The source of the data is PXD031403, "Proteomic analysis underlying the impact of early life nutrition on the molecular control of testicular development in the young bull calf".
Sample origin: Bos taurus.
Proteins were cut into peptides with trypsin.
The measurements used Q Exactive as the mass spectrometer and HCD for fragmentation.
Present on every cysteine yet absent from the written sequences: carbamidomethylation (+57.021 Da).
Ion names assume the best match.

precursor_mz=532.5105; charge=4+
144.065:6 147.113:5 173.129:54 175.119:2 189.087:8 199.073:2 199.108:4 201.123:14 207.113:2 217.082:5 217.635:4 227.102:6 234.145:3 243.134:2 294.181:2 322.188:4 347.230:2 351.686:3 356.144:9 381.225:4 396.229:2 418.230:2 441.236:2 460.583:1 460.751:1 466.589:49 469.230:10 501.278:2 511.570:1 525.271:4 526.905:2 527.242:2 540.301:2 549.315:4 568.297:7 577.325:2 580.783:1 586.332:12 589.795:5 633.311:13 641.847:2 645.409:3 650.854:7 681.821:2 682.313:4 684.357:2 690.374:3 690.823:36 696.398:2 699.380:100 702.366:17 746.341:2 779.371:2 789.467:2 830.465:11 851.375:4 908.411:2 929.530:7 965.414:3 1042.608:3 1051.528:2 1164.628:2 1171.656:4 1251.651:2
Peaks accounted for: 147.113 is y1 +K, 381.225 is y3 +PH, 549.315 is y5 +PA, 779.371 is y7 +DD, 908.411 is y8 +E, 322.188 is b3 +ALH, 645.409 is b6 +PLL
Putative IDs:
1. ALHPLLEDGCIEDDPAPHK 90%
Modified residues: only the fixed ones
Chemical formula: C92H143N25O31S
Monoisotopic mass: 2126.0103 Da
Intensity explained: 5%
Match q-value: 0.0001
Source protein: E3 ubiquitin-protein ligase RNF213 (LOC509283, A0A3Q1LV49)
Position in protein: 2900-2918
Measured neutral mass: 2126.013 Da
Residues the ladder does not order: A1-H3, P4-L6, E7-I11, P15-A16, P17-H18